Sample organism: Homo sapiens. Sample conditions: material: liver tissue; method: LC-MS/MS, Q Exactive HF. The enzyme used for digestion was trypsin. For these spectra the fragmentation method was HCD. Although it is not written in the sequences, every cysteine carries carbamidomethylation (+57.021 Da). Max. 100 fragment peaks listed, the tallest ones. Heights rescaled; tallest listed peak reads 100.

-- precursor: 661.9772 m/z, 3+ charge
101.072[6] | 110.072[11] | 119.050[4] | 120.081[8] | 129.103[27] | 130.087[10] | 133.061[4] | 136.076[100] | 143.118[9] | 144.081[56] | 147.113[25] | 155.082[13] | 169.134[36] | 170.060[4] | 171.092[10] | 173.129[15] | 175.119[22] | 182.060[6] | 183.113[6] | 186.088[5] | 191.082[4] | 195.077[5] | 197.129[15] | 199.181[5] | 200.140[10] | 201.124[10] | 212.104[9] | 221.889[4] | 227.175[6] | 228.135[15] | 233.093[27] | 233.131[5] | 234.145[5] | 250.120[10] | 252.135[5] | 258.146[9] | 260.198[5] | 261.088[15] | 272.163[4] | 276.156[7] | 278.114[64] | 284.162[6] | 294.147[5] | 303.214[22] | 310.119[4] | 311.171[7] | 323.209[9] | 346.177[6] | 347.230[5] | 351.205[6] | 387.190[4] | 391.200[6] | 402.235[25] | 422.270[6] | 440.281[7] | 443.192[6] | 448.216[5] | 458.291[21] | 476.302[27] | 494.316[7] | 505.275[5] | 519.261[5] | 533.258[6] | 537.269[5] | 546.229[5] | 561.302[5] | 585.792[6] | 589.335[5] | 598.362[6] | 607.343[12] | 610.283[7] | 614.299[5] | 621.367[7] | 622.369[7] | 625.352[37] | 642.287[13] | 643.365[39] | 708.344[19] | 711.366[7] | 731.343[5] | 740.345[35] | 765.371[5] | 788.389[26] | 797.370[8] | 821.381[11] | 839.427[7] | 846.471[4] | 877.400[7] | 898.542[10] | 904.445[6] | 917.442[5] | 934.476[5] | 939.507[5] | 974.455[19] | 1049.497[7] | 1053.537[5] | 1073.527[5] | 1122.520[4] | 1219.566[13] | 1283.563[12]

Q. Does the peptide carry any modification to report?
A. Yes, the following: oxidation on M8.

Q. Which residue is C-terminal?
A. Residue: lysine (K).

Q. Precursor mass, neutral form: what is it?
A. A neutral mass of 1982.910 Da follows from (m/z − 1.00728) × 3.

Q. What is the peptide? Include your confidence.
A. YNINPVSM(+15.99)DICKQEEK
Est. probability: 99%

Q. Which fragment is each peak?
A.
imm Q	101.072
y(1)-18	129.103
y(1)-17	130.087
imm Y	136.076
y(1)	147.113
a(2)	250.120
y(2)-18	258.146
b(2)-17	261.088
y(2)	276.156
b(2)	278.114
internal PVS	284.162
internal NPV	311.171
y(3)-18	387.190
b(3)	391.200
y(4)	533.258
y(10)-64^2	610.283
y(10)^2	642.287
y(12)-64^2	708.344
y(12)-18^2	731.343
y(12)^2	740.345
y(13)-64^2	765.371
b(7)	788.389
y(13)^2	797.370
y(6)	821.381
y(7)-17	917.442
y(7)	934.476
y(8)	1049.497
y(10)-64	1219.566
y(10)	1283.563

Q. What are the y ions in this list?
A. y1, y2, y4, y6, y7, y8, y10, y12 and y13.

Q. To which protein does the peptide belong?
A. Alpha-aminoadipic semialdehyde synthase, mitochondrial (AASS, Q9UDR5), residues 524 to 539.

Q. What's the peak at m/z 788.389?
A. The m/z 788.389 peak is b(7), meaning the first 7 residues (YNINPVS), charge 1+.